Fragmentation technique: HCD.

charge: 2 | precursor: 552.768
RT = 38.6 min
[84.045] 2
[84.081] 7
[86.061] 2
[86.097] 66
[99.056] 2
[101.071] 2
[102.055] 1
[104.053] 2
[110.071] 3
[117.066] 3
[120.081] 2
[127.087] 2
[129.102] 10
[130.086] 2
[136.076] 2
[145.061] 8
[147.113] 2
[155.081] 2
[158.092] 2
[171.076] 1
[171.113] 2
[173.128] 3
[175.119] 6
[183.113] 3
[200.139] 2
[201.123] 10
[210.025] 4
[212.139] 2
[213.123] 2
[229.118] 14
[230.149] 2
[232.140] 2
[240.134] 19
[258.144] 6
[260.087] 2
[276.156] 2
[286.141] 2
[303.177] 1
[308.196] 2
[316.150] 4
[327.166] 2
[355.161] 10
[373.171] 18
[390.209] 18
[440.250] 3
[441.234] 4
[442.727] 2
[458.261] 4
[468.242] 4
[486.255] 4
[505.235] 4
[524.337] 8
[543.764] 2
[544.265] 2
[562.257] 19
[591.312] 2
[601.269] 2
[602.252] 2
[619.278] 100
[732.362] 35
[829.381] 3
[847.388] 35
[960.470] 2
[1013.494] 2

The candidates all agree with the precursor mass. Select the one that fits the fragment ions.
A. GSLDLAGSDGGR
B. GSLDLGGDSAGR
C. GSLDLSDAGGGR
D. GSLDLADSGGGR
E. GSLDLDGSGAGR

B: GSLDLGGDSAGR.

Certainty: 0.99
Fragment ions: 86.097 [imm L/I]; 117.066 [a2]; 145.061 [b2]; 158.092 [y1-NH3]; 171.113 [internal LG]; 173.128 [internal SL-CO]; 175.119 [y1]; 183.113 [internal SL-H2O]; 201.123 [internal SL]; 229.118 [internal LD]; 230.149 [a3]; 232.140 [y2]; 240.134 [b3-H2O]; 258.144 [b3]; 260.087 [internal GDS]; 286.141 [internal DLG]; 303.177 [y3]; 316.150 [internal SLD]; 355.161 [b4-H2O]; 373.171 [b4]; 390.209 [y4]; 458.261 [a5]; 468.242 [b5-H2O]; 486.255 [b5]; 505.235 [y5]; 543.764 [precursor-H2O²⁺]; 544.265 [precursor-H2O²⁺ 13C]; 562.257 [y6]; 601.269 [y7-H2O]; 602.252 [y7-NH3]; 619.278 [y7]; 732.362 [y8]; 829.381 [y9-H2O]; 847.388 [y9]; 960.470 [y10]